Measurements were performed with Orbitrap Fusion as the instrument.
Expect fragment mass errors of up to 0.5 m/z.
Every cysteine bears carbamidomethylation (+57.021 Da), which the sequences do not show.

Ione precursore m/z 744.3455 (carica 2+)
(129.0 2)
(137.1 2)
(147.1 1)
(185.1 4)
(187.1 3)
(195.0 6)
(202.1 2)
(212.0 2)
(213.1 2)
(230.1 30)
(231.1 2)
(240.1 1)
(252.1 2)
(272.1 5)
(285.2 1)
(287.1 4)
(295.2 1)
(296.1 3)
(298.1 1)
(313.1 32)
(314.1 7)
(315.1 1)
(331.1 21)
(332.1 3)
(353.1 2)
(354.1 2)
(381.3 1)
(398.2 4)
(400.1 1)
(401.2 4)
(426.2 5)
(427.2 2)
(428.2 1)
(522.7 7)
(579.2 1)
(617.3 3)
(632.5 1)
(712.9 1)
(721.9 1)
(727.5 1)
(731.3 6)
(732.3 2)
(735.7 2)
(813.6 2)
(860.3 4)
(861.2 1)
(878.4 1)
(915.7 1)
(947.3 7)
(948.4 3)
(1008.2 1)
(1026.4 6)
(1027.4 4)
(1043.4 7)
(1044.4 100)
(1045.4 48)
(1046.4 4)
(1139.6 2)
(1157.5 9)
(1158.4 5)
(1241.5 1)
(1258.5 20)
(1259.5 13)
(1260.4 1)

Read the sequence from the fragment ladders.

Neutral mass 1486.676 Da (precursor m/z 744.3455, 2+).

For the y series, read from the C-terminus and start from water plus a proton (19.018):
y ion 185.1: +166.1 = a gap (residues unknown)
y ion 272.1: +87.0 = S
y ion 401.2: +129.1 = E
y ion 617.3: +216.1 = tentatively D + T, or E + S, order unknown
y ion 731.3: +114.0 = N
y ion 860.3: +129.0 = E
y ion 947.3: +87.0 = S
y ion 1044.4: +97.1 = P
y ion 1157.5: +113.1 = L/I
y ion 1258.5: +101.0 = T
Last y -> MH+ (whole peptide): 229.2 = tentatively D + N, or K/Q + T, order unknown

Beginning at a proton (1.007), read the b ions from the N-terminus:
b2 230.1: +229.1 = tentatively D + N, or K/Q + T, order unknown
b3 331.1: +101.0 = T

These singly charged ions give only part of the sequence: <229.1>TLPSEN<216.1>ES<166.1>. Read L as L or I.

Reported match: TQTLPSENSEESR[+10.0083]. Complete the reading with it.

TQ accounts for the 229.1 gap (calc. 229.106).
SE accounts for the 216.1 gap (calc. 216.075).
R[+10.0083] accounts for the 166.1 gap (calc. 166.109).
Peptide mass: 1486.677 Da (calculated).

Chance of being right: 99%
Fragment matches:
185.1: y1
202.1: a2
212.0: b2-H2O
230.1: b2
272.1: y2
313.1: b3-H2O
331.1: b3
401.2: y3
426.2: b4-H2O
522.7: y9^2
617.3: y5
731.3: y6
732.3: y6 13C
860.3: y7
861.2: y7 13C
947.3: y8
948.4: y8 13C
1026.4: y9-H2O
1044.4: y9
1045.4: y9 13C
1157.5: y10
1158.4: y10 13C
1258.5: y11
1259.5: y11 13C